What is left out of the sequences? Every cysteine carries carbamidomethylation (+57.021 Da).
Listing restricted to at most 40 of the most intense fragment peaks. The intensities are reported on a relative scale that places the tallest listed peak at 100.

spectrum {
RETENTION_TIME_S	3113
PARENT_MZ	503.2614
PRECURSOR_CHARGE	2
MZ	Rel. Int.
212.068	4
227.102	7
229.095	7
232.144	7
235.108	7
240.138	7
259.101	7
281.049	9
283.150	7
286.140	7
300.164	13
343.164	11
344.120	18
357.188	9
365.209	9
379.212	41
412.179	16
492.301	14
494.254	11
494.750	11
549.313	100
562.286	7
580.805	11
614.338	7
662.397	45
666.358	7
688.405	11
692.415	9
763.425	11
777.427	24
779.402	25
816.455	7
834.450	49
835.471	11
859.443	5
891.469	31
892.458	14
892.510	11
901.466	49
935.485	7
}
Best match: NGGDLGLFGR, probability 0.99
PTMs: none; Calculated mass: 1004.5039 Da; Precursor error: +4.3 ppm; Bond coverage: 8 of 9; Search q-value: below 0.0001; Order not fixed by the main ion series: G9-R10
Interpreted peaks: b3-NH3 at 212.068, b3 at 229.095, y2 at 232.144, internal GDL at 286.140, internal GGDL at 343.164, b4 at 344.120, y3 at 379.212, y4 at 492.301, p-H2O²⁺ at 494.254, p-NH3²⁺ at 494.750, y5 at 549.313, y6 at 662.397, y7 at 777.427, y8 at 834.450, y9 at 891.469

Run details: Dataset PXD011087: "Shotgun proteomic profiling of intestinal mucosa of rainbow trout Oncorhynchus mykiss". The sample was sourced from Oncorhynchus mykiss. Conditions of this sample: material: posterior intestinal mucosa; treatment: Yersinia ruckeri biotype 2 (A7959-11) bath exposure; time: 3 days post exposure; extract: FASP tryptic digest. enzyme=trypsin. Note that the instrument was TripleTOF 5600.